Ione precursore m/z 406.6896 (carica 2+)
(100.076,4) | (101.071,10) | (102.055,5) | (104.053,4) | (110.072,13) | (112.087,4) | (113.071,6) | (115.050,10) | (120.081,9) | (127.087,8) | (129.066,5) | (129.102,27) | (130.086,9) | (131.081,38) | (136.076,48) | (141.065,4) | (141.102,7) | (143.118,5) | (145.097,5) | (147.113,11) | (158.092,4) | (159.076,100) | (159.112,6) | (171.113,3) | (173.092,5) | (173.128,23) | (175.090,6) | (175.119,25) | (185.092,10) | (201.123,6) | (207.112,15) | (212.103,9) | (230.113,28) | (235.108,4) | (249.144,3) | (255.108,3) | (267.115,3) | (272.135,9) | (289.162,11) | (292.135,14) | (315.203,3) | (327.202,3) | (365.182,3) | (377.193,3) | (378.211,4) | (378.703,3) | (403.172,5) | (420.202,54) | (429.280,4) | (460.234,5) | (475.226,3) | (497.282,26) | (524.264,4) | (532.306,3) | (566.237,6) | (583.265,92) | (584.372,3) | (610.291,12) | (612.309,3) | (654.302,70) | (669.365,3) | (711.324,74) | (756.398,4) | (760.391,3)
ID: TGAYMNR (prob. 0.99)
Modifications: none; Chemical formula: C33H53N11O11S; Theoretical neutral mass: 811.3647 Da; Precursor mass error: -0.0 ppm; Intensity explained: 70%; Bonds covered: 6 of 6; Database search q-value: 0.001
Fragment matches: 101.071 -> int(GA-CO); 104.053 -> imm(M); 112.087 -> imm(R-NH3); 129.066 -> int(GA); 131.081 -> a2; 136.076 -> imm(Y); 141.065 -> b2-H2O; 158.092 -> y1-NH3; 159.076 -> b2; 175.119 -> y1; 207.112 -> int(AY-CO); 212.103 -> b3-H2O; 230.113 -> b3; 235.108 -> int(AY); 272.135 -> y2-NH3; 289.162 -> y2; 292.135 -> y4(2+); 403.172 -> y3-NH3; 420.202 -> y3; 566.237 -> y4-NH3; 583.265 -> y4; 654.302 -> y5; 711.324 -> y6

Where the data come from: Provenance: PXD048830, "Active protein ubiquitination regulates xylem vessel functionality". This one is from Arabidopsis thaliana. Conditions of this sample: material: seedling; treatment: dexamethasone (DEX); dose: 10 uM; time: 6 h; medium: Murashige and Skoog medium; extract: ubiquitin remnant (K-ε-GG) peptide immunoprecipitation. The protease here was trypsin. Fragmentation was carried out by HCD, with Q Exactive Plus as the instrument.